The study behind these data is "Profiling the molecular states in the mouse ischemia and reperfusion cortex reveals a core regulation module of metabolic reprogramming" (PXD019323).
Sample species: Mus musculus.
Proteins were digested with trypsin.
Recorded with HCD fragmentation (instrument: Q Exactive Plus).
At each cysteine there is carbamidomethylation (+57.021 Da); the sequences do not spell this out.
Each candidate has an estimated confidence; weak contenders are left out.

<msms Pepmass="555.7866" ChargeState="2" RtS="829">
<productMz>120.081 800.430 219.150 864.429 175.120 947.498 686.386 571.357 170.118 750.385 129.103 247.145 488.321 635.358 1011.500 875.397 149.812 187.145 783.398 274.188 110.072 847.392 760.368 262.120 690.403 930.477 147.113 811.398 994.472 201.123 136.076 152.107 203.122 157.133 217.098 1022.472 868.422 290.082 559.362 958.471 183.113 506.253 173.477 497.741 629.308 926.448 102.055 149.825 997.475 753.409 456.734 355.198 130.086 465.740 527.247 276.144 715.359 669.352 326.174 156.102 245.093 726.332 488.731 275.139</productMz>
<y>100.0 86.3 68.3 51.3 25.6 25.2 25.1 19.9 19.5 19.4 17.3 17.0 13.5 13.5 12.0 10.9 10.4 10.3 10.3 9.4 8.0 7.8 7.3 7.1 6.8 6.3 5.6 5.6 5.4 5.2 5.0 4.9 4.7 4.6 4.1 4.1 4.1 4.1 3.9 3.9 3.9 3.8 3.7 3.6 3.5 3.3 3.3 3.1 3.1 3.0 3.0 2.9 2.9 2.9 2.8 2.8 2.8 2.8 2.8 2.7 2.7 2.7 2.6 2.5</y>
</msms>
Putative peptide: VFNDM(ox)K(hib)VR - high
Chemical formula: C48H79N13O15S | Monoisotopic mass: 1109.5539 Da | Error: +4.2 ppm | Intensity explained: 68% | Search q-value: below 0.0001
Ions assigned:
120.081 → immonium F
175.120 → y1
219.150 → a2
247.145 → b2
262.120 → internal-FN
274.188 → y2
488.321 → y3
497.741 → y7-NH3^2
506.253 → y7^2
571.357 → y4-CH4SO
635.358 → y4
686.386 → y5-CH4SO
750.385 → y5
800.430 → y6-CH4SO
864.429 → y6
947.498 → y7-CH4SO
994.472 → y7-NH3
1011.500 → y7